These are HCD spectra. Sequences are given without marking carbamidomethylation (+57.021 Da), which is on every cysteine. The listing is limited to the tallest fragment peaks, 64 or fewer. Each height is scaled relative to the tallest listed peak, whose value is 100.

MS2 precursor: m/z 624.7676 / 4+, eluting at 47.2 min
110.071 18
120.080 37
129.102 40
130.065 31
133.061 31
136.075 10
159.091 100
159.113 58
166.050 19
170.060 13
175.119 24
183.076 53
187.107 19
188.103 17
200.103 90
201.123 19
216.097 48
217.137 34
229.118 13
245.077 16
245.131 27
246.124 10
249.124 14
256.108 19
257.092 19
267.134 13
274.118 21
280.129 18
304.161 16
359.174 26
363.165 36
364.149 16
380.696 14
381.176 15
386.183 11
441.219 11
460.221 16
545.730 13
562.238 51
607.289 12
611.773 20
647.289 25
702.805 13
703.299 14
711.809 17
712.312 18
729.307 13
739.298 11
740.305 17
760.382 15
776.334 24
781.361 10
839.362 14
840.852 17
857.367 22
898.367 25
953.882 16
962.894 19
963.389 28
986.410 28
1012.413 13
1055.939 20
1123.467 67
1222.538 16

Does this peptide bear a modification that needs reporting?
No modifications to list.

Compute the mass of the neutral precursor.
The expression (m/z − 1.00728) × 4 evaluates to 2495.041 Da.

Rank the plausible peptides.
1. AQWSVEDEEEAVHEQCQHER - 0.99

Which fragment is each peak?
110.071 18 immonium H
120.080 37 unassigned
129.102 40 unassigned
130.065 31 unassigned
133.061 31 unassigned
136.075 10 unassigned
159.091 100 immonium W
159.113 58 SV-28 internal
166.050 19 unassigned
170.060 13 unassigned
175.119 24 y_1
183.076 53 b_2-17
187.107 19 SV internal
188.103 17 unassigned
200.103 90 b_2
201.123 19 VE-28 internal
216.097 48 unassigned
217.137 34 unassigned
229.118 13 VE internal
245.077 16 ED internal
245.131 27 unassigned
246.124 10 WS-28 internal
249.124 14 unassigned
256.108 19 WS-18 internal
257.092 19 unassigned
267.134 13 unassigned
274.118 21 WS internal
280.129 18 unassigned
304.161 16 y_2
359.174 26 unassigned
363.165 36 unassigned
364.149 16 unassigned
380.696 14 unassigned
381.176 15 unassigned
386.183 11 b_3
441.219 11 y_3
460.221 16 unassigned
545.730 13 unassigned
562.238 51 y_8^2
607.289 12 unassigned
611.773 20 y_9^2
647.289 25 y_10^2
702.805 13 y_11-18^2
703.299 14 y_11-17^2
711.809 17 y_11^2
712.312 18 y_11^2+i
729.307 13 y_5
739.298 11 unassigned
740.305 17 unassigned
760.382 15 unassigned
776.334 24 y_12^2
781.361 10 unassigned
839.362 14 y_6-18
840.852 17 y_13^2
857.367 22 y_6
898.367 25 y_14^2
953.882 16 y_15-18^2
962.894 19 y_15^2
963.389 28 y_15^2+i
986.410 28 y_7
1012.413 13 y_16^2
1055.939 20 y_17^2
1123.467 67 y_8
1222.538 16 y_9

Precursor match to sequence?
With a calculated m/z of 624.7675, the error comes to +0.2 ppm.

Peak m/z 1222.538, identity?
The peak at m/z 1222.538 comes from y_9, that is, the last 9 residues (VHEQCQHER), charge 1+.

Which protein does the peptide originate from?
Lymphocyte-specific protein 1 (LSP1, P33241), residues 21 to 40.